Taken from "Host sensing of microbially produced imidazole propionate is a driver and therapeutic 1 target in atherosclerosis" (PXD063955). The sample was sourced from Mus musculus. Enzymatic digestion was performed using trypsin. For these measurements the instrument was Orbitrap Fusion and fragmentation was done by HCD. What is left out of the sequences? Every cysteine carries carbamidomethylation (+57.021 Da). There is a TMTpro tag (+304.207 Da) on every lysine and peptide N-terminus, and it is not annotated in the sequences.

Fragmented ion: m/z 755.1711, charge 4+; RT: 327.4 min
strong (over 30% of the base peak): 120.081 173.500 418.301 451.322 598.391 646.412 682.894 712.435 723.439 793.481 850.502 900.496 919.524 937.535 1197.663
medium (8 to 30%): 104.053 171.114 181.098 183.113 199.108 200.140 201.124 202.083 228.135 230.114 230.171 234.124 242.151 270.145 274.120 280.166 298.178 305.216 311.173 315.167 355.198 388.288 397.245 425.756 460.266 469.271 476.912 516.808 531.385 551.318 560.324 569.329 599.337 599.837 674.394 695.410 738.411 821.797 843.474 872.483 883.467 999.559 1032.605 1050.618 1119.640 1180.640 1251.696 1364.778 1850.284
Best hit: LLDFGSLSNLQVTQPTVGMNFK
Estimated probability: 0.99
Mods: only the fixed ones
Chemical formula: C124[13C]14H223N29[15N]4O39S
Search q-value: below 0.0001
Neutral mass: 3016.655 Da
Fragment matches:
| m/z | ion |
|---|---|
| 104.053 | imm. M |
| 120.081 | imm. F |
| 171.114 | int PT-CO |
| 181.098 | int PT-H2O |
| 183.113 | int SL-H2O |
| 199.108 | int PT |
| 200.140 | int NL-CO |
| 201.124 | int SL |
| 202.083 | int SN |
| 228.135 | int NL |
| 230.114 | int TQ |
| 242.151 | int LQ |
| 280.166 | int PTV-H2O |
| 298.178 | int PTV |
| 305.216 | cleaved tag |
| 315.167 | int LSN |
| 355.198 | int PTVG |
| 418.301 | b1 |
| 451.322 | y1 |
| 531.385 | b2 |
| 598.391 | y2 |
| 599.337 | y8^2+ |
| 599.837 | y8^2+ M+1 |
| 646.412 | b3 |
| 695.410 | y3-NH3 |
| 712.435 | y3 |
| 793.481 | b4 |
| 843.474 | y4 |
| 850.502 | b5 |
| 883.467 | y5-NH3 |
| 900.496 | y5 |
| 919.524 | b6-H2O |
| 937.535 | b6 |
| 999.559 | y6 |
| 1032.605 | b7-H2O |
| 1050.618 | b7 |
| 1119.640 | b8-H2O |
| 1180.640 | y8-NH3 |
| 1197.663 | y8 |
| 1251.696 | b9 |
| 1364.778 | b10 |